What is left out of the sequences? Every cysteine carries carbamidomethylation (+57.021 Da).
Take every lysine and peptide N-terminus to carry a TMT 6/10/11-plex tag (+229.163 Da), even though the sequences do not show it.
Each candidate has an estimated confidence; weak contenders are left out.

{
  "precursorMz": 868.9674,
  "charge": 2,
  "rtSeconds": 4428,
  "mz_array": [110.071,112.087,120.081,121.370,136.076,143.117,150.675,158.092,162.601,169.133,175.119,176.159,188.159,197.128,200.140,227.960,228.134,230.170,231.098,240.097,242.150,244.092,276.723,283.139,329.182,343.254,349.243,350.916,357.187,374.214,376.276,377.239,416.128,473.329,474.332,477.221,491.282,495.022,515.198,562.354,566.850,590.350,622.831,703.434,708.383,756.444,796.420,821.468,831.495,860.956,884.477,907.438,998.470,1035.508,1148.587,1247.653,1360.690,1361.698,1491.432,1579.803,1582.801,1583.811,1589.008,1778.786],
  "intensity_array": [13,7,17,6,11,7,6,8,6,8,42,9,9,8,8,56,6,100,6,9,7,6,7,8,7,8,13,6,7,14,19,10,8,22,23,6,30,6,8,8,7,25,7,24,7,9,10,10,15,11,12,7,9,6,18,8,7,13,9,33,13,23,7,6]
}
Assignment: FNVLQQQFEAQR - 0.99
Modifications: only the fixed ones
Precursor mass error: -0.4 ppm
Share of listed intensity explained: 38%
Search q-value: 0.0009
From protein: Nuclear pore complex protein Nup133 (Nup133, Q9VCW3)
Protein positions: 877-888
Organism: Drosophila melanogaster
Observed mass: 1735.920 Da
Order not shown by the fragments: Q6-E9, A10-Q11
Peak labels: imm R-NH3 at 112.09, imm F at 120.08, y1-NH3 at 158.09, y1 at 175.12, intact tag at 230.17, a1 at 349.24, y3-NH3 at 357.19, y3 at 374.21, b1 at 377.24, b2 at 491.28, a3 at 562.35, b3 at 590.35, b4 at 703.43, b5 at 831.50, y11 at 1360.69

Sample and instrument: The sample originates from Drosophila melanogaster. Sample details: material: embryos; time: 18-24 h after egg laying; extract: anti-HA immunoprecipitation; mixed conditions: BRWD3-HA IP and Oregon-R control IP, 3 replicates each. Protease used: trypsin. Peptides were fragmented with HCD and the spectra were recorded on Orbitrap Fusion.